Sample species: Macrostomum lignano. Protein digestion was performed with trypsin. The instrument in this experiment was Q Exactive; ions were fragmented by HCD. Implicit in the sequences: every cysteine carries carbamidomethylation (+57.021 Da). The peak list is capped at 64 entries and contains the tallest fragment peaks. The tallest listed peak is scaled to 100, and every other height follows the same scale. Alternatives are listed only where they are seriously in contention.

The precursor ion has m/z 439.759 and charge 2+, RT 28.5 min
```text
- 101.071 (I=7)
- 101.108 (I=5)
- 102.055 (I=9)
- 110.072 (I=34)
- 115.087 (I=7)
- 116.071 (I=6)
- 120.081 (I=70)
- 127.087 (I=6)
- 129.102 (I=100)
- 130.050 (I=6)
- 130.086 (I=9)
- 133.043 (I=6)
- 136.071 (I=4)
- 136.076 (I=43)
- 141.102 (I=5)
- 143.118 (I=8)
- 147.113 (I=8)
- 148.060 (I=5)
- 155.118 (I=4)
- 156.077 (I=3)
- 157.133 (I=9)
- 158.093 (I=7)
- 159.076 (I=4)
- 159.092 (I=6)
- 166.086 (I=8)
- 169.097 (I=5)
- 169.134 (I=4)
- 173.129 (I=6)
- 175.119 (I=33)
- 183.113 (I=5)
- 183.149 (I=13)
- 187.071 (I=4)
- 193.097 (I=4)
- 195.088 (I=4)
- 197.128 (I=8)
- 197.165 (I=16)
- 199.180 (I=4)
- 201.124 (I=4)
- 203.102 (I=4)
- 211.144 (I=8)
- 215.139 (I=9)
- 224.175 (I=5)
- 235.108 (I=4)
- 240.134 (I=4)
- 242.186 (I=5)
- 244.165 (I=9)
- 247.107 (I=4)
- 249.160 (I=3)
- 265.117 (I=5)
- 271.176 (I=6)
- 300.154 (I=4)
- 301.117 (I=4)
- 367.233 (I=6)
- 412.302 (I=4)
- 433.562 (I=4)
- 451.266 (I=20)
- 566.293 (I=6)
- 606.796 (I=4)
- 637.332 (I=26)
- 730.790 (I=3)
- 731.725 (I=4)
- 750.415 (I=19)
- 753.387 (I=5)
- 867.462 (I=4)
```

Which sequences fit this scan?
{"KLADYLR": "firm"}

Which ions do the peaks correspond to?
ion	m/z
a1	101.108
immonium Y	136.076
y1-NH3	158.093
y1	175.119
b2-H2O	224.175
b2	242.186
y2-NH3	271.176
int LAD	300.154
y3	451.266
y4	566.293
y5	637.332
y6	750.415

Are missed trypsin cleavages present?
The count is 1, after K1.

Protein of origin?
Heat shock protein 90 (hsp90, A0A0M4HFL9), residues 444 to 450 (other genes whose proteins hold it: 1).

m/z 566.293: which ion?
m/z 566.293: y4, the last 4 residues (DYLR), charge 1+.

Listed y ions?
y1, y3, y4, y5 and y6.